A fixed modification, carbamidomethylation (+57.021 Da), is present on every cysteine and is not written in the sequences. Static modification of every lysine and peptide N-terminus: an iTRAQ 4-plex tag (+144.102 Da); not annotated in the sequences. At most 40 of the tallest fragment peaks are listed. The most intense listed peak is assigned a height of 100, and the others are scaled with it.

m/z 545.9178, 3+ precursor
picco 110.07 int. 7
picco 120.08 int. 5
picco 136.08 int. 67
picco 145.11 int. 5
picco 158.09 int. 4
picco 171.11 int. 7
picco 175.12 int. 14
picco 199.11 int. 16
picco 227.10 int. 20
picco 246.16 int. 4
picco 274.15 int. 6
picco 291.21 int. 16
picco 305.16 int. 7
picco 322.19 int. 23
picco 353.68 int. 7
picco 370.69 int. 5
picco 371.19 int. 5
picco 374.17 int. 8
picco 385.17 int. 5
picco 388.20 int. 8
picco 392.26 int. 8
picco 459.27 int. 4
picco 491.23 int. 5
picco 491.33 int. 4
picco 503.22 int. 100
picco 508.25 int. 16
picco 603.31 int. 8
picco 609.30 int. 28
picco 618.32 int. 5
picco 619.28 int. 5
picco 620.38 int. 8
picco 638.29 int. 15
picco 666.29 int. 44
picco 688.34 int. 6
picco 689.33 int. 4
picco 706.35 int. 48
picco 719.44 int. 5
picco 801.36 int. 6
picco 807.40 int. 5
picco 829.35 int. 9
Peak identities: 175.12 [y1 +R], 322.19 [y2 +F], 508.25 [y4 +GE], 609.30 [y5 +T], 706.35 [y6 +P], 353.68 [y6++], 807.40 [y7 +T], 274.15 [b1 +E], 388.20 [b2 +N], 503.22 [b3 +D], 666.29 [b4 +Y], 829.35 [b5 +Y], 158.09 [y1-NH3], 305.16 [y2-NH3], 491.23 [y4-NH3], 688.34 [y6-H2O], 689.33 [y6-NH3], 246.16 [a1], 638.29 [a4], 801.36 [a5], 171.11 [internal TP-CO], 199.11 [internal TP], 385.17 [internal PTGE], 120.08 [imm. F], 136.08 [imm. Y], 145.11 [intact tag]
First choice: ENDYYTPTGEFR (confident)
Formula: C70[13C]3H102N17[15N]O25
Calculated mass: 1634.7335 Da
Mass error: -1.1 ppm
Matched intensity: 81%
From protein: Dolichyl-diphosphooligosaccharide--protein glycosyltransferase subunit STT3A (Stt3a, P46978)
Taxon: Mus musculus

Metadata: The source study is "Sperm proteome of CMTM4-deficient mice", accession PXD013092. Sample source (organism): Mus musculus. Sample details: material: sperm; itraq mix: Cmtm4 knockout and wild type. Protease: trypsin. The mass spectrometer was Q Exactive.